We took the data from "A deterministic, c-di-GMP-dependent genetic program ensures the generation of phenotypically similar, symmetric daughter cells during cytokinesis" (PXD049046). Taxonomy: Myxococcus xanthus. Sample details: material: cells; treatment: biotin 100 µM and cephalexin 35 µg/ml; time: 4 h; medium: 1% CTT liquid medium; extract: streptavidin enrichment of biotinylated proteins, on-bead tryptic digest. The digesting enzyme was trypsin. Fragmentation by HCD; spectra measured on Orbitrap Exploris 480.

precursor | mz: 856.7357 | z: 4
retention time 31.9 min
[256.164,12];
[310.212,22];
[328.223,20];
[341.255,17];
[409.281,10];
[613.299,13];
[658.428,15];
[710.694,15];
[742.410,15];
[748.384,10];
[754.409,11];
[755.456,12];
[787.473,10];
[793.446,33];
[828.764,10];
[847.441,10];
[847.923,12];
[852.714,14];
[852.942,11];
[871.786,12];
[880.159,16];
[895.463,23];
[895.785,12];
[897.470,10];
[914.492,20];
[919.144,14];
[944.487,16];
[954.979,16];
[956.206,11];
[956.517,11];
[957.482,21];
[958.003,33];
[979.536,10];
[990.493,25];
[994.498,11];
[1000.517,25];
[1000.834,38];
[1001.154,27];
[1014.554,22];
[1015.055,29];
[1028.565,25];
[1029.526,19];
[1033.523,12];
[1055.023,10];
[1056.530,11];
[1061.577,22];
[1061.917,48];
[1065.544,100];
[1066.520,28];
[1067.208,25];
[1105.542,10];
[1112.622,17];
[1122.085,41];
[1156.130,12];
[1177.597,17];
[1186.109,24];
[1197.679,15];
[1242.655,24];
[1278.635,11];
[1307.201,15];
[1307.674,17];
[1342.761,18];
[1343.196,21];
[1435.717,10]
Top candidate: LKVFAVEPTKSPVISGGQPGPHPIQGIGAGFIPK
How sure: 0.90
Modifications: none
Elemental formula: C160H255N41O42
Calculated mass: 3422.9078 Da
From protein: Cysteine synthase (BHS09_07775, A0AAE6FX75)
Position in protein: 195-228
Organism: Myxococcus xanthus
Neutral mass: 3422.914 Da
Stretches of unproven order: L1-K2, A5-V6, P8-K10, P12-V13, G16-Q18, P19-K34
Annotated peaks: y16²⁺ at 793.45, y19²⁺ at 914.49, y20²⁺ at 958.00, y21²⁺ at 1014.55, y23²⁺ at 1112.62, y24²⁺ at 1156.13, y30³⁺ at 979.54, y31³⁺ at 1028.57, y32³⁺ at 1061.58, b3 at 341.26, b6 at 658.43, b7 at 787.47, b14²⁺ at 755.46, int. PVI at 310.21, y21²⁺+i at 1015.06, y32³⁺+i at 1061.92